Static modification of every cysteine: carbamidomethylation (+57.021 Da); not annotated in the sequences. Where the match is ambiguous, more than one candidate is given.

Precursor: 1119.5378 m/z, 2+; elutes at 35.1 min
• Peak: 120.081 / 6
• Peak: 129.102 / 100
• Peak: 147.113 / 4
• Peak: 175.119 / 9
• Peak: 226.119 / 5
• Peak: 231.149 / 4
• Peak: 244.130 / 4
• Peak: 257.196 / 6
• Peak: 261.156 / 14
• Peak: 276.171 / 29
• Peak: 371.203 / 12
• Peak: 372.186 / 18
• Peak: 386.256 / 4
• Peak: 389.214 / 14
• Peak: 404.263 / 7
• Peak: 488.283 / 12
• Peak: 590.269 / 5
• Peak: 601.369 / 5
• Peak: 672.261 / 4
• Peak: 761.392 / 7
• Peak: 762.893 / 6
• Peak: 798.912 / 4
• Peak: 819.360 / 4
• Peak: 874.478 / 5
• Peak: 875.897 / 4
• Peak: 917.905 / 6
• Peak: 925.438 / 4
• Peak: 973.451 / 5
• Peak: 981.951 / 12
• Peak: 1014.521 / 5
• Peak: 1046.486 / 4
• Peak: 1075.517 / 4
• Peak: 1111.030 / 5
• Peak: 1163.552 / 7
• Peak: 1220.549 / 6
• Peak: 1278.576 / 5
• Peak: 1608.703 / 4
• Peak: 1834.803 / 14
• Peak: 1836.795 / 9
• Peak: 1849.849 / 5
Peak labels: 147.113 is y1 +K, 261.156 is y2 +N, 389.214 is y3 +Q, 488.283 is y4 +V, 601.369 is y5 +L, 761.392 is y6 +C, 874.478 is y7 +L, 1163.552 is y9 +CE, 1278.576 is y10 +D, 1608.703 is y13 +GSW, 1834.803 is y15 +PE, 917.905 is y15(2+), 981.951 is y16(2+) +K, 276.171 is b2 +FK, 404.263 is b3 +K, 1075.517 is b9, 819.360 is b13(2+), 875.897 is b14(2+) +L, 1849.849 is b15 +V, 925.438 is b15(2+), 1046.486 is b17(2+) +QN, 129.102 is y1-H2O, 244.130 is y2-NH3, 371.203 is y3-H2O, 372.186 is y3-NH3, 973.451 is y16-NH3(2+), 386.256 is b3-H2O, 1111.030 is p-NH3(2+), 257.196 is internal KK, 672.261 is internal PEGSWD, 120.081 is Imm-F
Plausible peptides:
* FKKPEGSWDCELCLVQNK (firm)
Mods: only the fixed ones | Matched intensity: 86% | Cleavages seen: 12 of 17 | Neutral mass: 2237.061 Da | Order not shown by the fragments: F1-K2, P4-E5, G6-W8, C10-E11

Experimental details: This one is from Homo sapiens. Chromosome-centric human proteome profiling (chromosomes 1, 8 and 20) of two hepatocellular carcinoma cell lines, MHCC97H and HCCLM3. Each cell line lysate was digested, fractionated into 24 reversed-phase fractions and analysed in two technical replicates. Fragmentation: HCD.